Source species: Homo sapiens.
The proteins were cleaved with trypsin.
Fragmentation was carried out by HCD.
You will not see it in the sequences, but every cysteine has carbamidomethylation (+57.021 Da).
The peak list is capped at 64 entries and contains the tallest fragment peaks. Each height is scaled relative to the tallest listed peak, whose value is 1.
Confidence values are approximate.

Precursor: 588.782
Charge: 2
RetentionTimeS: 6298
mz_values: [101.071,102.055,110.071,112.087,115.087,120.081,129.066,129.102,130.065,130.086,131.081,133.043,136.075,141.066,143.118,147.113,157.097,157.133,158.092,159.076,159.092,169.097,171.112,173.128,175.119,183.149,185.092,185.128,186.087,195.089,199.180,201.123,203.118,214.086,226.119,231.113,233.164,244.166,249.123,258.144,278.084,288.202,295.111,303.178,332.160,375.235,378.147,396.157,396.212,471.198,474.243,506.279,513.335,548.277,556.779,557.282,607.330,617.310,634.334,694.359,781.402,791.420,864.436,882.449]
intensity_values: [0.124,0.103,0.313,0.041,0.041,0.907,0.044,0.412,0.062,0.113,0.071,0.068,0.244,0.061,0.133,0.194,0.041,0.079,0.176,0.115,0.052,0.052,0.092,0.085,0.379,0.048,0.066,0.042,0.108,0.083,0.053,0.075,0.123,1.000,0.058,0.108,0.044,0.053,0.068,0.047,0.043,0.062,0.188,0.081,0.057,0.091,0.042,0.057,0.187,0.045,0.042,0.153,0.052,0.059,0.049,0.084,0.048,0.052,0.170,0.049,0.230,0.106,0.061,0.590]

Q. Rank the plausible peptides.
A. FM(+15.99)TFQMSLR (prob. 99%)

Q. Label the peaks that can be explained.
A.
175.119,y1+ +R
288.202,y2+ +L
375.235,y3+ +S
506.279,y4+ +M
634.334,y5+ +Q
781.402,y6+ +F
882.449,y7+ +T
295.111,b2+ +FM(+15.99)
396.157,b3+ +T
158.092,y1-NH3+
617.310,y5-NH3+
864.436,y7-H2O+
231.113,b2-CH4SO+
332.160,b3-CH4SO+
378.147,b3-H2O+
556.779,precursor-CH4SO++
101.071,immonium Q
112.087,immonium R-NH3
120.081,immonium F

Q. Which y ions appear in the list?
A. y1, y2, y3, y4, y5, y6 and y7.